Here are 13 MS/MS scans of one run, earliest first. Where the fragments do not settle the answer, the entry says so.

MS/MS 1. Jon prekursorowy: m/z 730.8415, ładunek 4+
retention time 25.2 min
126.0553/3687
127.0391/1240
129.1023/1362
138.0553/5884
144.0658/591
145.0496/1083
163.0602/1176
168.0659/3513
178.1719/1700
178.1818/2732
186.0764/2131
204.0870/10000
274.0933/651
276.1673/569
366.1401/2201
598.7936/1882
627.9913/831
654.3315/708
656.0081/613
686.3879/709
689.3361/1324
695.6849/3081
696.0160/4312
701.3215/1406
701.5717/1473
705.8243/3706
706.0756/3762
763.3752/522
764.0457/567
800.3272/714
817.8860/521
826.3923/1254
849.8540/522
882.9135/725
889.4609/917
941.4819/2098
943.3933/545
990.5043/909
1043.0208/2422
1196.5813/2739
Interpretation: KNASSVVPSSVHNSANQR carrying about 1038 Da of N-glycan of unsettled composition (prob. 0.90)
Fragment assignments: y6 at 689.3361, y7 at 826.3923, y11 at 1196.5813, y11++ at 598.7936, b7 at 686.3879, b13++ at 654.3315, ox HexNAc fragment at 138.0553, ox HexNAc fragment at 144.0658, ox HexNAc-2H2O at 168.0659, ox HexNAc-H2O at 186.0764, ox HexNAc at 204.0870, ox HexHexNAc at 366.1401, Y0+++ at 627.9913, Y1+++ at 695.6849, Y2+++ at 763.3752, Y0++ at 941.4819, Y1++ at 1043.0208, Y1+++ 13C at 696.0160

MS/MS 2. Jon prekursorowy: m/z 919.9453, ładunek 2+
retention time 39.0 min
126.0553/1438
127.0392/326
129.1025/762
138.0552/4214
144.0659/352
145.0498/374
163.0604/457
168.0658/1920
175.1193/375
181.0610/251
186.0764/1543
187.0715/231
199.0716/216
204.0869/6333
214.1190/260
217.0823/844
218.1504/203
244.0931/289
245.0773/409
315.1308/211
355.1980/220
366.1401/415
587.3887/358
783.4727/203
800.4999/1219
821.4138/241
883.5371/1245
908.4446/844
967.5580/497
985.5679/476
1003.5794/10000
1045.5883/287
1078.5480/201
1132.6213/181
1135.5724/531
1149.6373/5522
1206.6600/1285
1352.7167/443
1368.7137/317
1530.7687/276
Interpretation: N[Glycan:HexNAc2Hex3Fuc1]VTVVLR (prob. 0.90)
Molecular formula: C75H131N13O39; Mass error: +5.1 ppm; Bond coverage: 2 of 6; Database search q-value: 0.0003; Taxon: Mus musculus
Fragment assignments: y1 at 175.1193, y5 at 587.3887, b2 at 214.1190, ox HexNAc fragment at 138.0552, ox HexNAc fragment at 144.0659, ox HexNAc-2H2O at 168.0658, ox HexNAc-H2O at 186.0764, ox HexNAc at 204.0869, ox HexHexNAc at 366.1401, Y0 at 800.4999, Y1 at 1003.5794, Y1+Fuc at 1149.6373, Y2 at 1206.6600, Y2+Fuc at 1352.7167, Y3 at 1368.7137, Y4 at 1530.7687

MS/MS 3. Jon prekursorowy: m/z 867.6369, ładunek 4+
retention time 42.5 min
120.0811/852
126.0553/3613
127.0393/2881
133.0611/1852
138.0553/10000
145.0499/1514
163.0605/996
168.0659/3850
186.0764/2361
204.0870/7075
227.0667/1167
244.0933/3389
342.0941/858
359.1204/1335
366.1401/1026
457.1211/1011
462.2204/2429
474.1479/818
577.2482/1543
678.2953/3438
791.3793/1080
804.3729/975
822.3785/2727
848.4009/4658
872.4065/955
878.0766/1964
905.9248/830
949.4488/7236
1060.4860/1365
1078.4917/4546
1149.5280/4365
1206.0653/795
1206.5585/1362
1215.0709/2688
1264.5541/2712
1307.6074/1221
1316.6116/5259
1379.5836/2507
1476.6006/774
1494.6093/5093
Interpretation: no reliable match

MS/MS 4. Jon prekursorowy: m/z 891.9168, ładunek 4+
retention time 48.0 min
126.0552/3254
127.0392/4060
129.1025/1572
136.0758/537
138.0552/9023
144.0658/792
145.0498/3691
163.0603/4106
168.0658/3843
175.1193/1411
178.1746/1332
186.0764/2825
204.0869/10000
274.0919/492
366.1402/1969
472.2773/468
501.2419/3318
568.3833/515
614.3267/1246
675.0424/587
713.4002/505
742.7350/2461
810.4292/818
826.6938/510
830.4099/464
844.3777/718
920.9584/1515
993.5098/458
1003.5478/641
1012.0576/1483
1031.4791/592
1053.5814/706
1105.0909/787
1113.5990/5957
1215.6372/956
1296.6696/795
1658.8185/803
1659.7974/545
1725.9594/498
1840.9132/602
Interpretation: KLVQVGIYN[Glycan:HexNAc2Hex7]GTHVIPNDR at M+1 (prob. 0.90)
Molecular formula: C148H243N29O71; Bond coverage: 5 of 17; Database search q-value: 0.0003
Fragment assignments: y1 at 175.1193, y4 at 501.2419, y5 at 614.3267, y6 at 713.4002, b5 at 568.3833, ox HexNAc fragment at 138.0552, ox HexNAc fragment at 144.0658, ox HexNAc-2H2O at 168.0658, ox HexNAc-H2O at 186.0764, ox HexNAc at 204.0869, ox HexHexNAc at 366.1402, Y0+++ at 675.0424, Y1+++ at 742.7350, Y2+++ at 810.4292, Y0++ at 1012.0576, Y1++ at 1113.5990, immonium Y at 136.0758

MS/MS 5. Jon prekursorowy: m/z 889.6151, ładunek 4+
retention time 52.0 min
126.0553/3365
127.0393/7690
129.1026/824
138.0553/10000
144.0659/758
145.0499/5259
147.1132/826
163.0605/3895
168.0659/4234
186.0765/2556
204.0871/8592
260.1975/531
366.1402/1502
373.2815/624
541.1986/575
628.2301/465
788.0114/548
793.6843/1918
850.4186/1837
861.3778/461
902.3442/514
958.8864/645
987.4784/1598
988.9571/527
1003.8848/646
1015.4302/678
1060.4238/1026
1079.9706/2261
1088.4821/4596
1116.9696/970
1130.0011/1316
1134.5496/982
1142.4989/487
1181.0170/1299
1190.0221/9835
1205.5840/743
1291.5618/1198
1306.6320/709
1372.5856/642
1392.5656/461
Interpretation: WGC[Carbamidomethyl]HSN[Glycan:HexNAc2Hex6]QTAFHGC[Carbamidomethyl]MELLK at M+1 (prob. 0.90)
Molecular formula: C145H224N30O67S3; Bond coverage: 10 of 17; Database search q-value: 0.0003; Taxon: Mus musculus
Fragment assignments: y1 at 147.1132, y2 at 260.1975, y3 at 373.2815, y7 at 850.4186, y8 at 987.4784, y9 at 1134.5496, y10 at 1205.5840, y11 at 1306.6320, b4 at 541.1986, b5 at 628.2301, b15++ at 902.3442, b16++ at 958.8864, b17++ at 1015.4302, y1-H2O at 129.1026, ox HexNAc fragment at 138.0553, ox HexNAc fragment at 144.0659, ox HexNAc-2H2O at 168.0659, ox HexNAc-H2O at 186.0765, ox HexNAc at 204.0871, ox HexHexNAc at 366.1402, Y1+++ at 793.6843, Y2+++ at 861.3778, Y0++ at 1088.4821, Y1++ at 1190.0221, Y2++ at 1291.5618, Y3++ at 1372.5856

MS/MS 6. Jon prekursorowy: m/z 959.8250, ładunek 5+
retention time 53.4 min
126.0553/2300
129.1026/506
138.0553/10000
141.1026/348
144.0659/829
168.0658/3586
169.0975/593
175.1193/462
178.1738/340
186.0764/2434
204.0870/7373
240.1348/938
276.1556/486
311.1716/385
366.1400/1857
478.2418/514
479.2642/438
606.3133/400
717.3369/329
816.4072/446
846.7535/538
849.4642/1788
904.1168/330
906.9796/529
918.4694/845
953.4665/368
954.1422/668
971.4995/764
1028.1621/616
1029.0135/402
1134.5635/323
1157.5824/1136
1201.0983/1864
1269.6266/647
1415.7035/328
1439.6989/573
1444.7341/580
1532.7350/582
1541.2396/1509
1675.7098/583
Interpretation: VFFGEHVHGATINFTMENQIHQHGK, glycosylated (about 1915 Da of glycan, composition uncertain), taking the precursor as the M+2 isotope peak (prob. 0.90)
Fragment assignments: y5 at 606.3133, b6 at 717.3369, b7 at 816.4072, b8 at 953.4665, y1-H2O at 129.1026, ox HexNAc fragment at 138.0553, ox HexNAc fragment at 144.0659, ox HexNAc-2H2O at 168.0658, ox HexNAc-H2O at 186.0764, ox HexNAc at 204.0870, ox HexHexNAc at 366.1400, Y0++ at 1439.6989, Y1++ at 1541.2396

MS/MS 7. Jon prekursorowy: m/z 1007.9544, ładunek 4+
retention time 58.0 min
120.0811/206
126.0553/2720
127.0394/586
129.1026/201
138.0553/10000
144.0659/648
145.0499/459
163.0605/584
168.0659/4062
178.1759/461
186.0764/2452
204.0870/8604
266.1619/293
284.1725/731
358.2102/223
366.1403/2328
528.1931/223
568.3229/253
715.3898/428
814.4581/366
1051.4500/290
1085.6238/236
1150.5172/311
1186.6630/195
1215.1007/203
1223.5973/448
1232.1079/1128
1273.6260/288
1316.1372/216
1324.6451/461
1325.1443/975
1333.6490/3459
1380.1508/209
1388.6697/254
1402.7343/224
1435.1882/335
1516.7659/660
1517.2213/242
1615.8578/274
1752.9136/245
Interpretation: FQNSSFHVNSETGTLVFNAVHK carrying about 1566 Da of N-glycan of unsettled composition (prob. 0.90)
Fragment assignments: y2 at 284.1725, y5 at 568.3229, y6 at 715.3898, y7 at 814.4581, y10 at 1085.6238, y11 at 1186.6630, y13 at 1402.7343, y14 at 1516.7659, y15 at 1615.8578, y16 at 1752.9136, y1-H2O at 129.1026, y2-H2O at 266.1619, ox HexNAc fragment at 138.0553, ox HexNAc fragment at 144.0659, ox HexNAc-2H2O at 168.0659, ox HexNAc-H2O at 186.0764, ox HexNAc at 204.0870, ox HexHexNAc at 366.1403, ox Hex2HexNAc at 528.1931, Y0++ at 1232.1079, Y1++ at 1333.6490, Y2++ at 1435.1882, immonium F at 120.0811

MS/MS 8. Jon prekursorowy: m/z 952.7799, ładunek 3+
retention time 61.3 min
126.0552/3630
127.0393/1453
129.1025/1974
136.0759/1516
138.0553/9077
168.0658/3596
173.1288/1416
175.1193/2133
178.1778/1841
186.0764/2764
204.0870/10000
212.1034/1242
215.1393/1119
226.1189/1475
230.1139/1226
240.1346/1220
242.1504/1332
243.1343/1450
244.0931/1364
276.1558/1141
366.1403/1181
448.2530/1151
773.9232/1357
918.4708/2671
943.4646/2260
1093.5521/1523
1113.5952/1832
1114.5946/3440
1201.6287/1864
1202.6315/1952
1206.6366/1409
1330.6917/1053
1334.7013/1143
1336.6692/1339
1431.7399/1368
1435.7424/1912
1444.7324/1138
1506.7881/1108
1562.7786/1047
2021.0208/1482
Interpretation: none found

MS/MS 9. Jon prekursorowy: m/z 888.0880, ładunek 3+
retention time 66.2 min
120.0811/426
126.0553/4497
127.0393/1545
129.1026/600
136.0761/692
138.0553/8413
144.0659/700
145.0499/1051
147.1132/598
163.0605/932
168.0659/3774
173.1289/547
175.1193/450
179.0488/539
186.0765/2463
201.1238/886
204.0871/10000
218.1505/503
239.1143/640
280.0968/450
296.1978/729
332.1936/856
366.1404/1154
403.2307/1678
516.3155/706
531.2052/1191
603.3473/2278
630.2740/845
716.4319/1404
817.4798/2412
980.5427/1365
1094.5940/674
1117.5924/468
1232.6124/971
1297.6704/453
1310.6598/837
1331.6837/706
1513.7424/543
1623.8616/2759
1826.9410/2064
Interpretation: LSLSENYTLSIANAK plus an N-glycan near 1038 Da; its composition is open (prob. 0.90)
Fragment assignments: y1 at 147.1132, y2 at 218.1505, y3 at 332.1936, y4 at 403.2307, y5 at 516.3155, y6 at 603.3473, y7 at 716.4319, y8 at 817.4798, y9 at 980.5427, y10 at 1094.5940, y12 at 1310.6598, b2 at 201.1238, y1-H2O at 129.1026, b3-H2O at 296.1978, a2 at 173.1289, ox HexNAc fragment at 138.0553, ox HexNAc fragment at 144.0659, ox HexNAc-2H2O at 168.0659, ox HexNAc-H2O at 186.0765, ox HexNAc at 204.0871, ox HexHexNAc at 366.1404, Y0 at 1623.8616, Y1 at 1826.9410, immonium Y at 136.0761

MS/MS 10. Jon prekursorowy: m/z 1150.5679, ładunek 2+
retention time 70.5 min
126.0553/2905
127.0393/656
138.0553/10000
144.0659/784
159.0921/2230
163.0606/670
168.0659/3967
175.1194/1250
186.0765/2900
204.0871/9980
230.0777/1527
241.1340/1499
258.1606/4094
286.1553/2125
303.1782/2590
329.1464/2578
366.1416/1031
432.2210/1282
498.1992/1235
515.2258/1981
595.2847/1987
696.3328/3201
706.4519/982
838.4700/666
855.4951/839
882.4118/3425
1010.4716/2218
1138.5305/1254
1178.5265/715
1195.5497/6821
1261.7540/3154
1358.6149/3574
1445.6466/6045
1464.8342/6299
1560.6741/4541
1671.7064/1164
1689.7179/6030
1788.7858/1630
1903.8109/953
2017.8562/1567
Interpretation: unassigned

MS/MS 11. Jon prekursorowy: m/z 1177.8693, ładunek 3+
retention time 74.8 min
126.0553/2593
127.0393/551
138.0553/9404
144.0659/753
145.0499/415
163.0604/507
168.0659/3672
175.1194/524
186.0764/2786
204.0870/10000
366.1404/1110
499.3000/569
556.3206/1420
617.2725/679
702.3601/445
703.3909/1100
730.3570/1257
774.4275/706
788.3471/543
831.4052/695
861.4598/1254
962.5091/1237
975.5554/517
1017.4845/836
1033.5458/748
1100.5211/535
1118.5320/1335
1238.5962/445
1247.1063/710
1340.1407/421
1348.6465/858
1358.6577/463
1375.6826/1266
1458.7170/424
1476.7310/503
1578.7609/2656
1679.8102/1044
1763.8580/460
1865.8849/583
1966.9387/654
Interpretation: KNNMEITWTPMNATSAFGPNLR carrying about 1038 Da of N-glycan of unsettled composition (prob. 0.90)
Fragment assignments: y1 at 175.1194, y4 at 499.3000, y5 at 556.3206, y6 at 703.3909, y7 at 774.4275, y8 at 861.4598, y9 at 962.5091, y10 at 1033.5458, y13 at 1375.6826, y14 at 1476.7310, y16 at 1763.8580, b5 at 617.2725, b6 at 730.3570, b7 at 831.4052, b8 at 1017.4845, b9 at 1118.5320, y13-NH3 at 1358.6577, y14-H2O at 1458.7170, b9-H2O at 1100.5211, a6 at 702.3601, ox HexNAc fragment at 138.0553, ox HexNAc fragment at 144.0659, ox HexNAc-2H2O at 168.0659, ox HexNAc-H2O at 186.0764, ox HexNAc at 204.0870, ox HexHexNAc at 366.1404, Y0++ at 1247.1063, Y1++ at 1348.6465

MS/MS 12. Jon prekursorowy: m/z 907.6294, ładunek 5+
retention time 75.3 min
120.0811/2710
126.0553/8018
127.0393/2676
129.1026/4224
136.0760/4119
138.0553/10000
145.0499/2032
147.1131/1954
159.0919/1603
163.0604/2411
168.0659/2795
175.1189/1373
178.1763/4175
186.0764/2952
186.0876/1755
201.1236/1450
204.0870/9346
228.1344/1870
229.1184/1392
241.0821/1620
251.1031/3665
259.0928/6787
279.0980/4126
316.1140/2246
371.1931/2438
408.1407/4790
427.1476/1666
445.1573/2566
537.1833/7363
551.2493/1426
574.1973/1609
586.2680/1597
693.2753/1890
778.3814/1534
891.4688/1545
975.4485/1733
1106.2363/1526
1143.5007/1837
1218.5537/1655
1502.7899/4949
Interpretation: not identified

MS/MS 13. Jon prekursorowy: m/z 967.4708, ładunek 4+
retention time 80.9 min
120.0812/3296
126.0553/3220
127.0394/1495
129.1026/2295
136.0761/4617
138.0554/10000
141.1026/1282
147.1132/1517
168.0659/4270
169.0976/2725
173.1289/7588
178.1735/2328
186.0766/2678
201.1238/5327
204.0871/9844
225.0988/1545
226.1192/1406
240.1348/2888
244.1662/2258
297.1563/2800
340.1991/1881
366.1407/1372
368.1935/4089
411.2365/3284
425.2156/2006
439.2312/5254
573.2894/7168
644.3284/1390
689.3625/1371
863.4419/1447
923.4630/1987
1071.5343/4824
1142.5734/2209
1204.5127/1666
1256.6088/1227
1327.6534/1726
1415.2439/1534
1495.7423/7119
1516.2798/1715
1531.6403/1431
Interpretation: no confident match

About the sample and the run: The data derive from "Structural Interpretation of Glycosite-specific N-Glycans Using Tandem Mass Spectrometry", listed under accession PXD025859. Sample conditions: organism: Mus musculus; material: brain; treatment: hexosaminidase. The protease here was trypsin. Instrument: Orbitrap Fusion Lumos, HCD.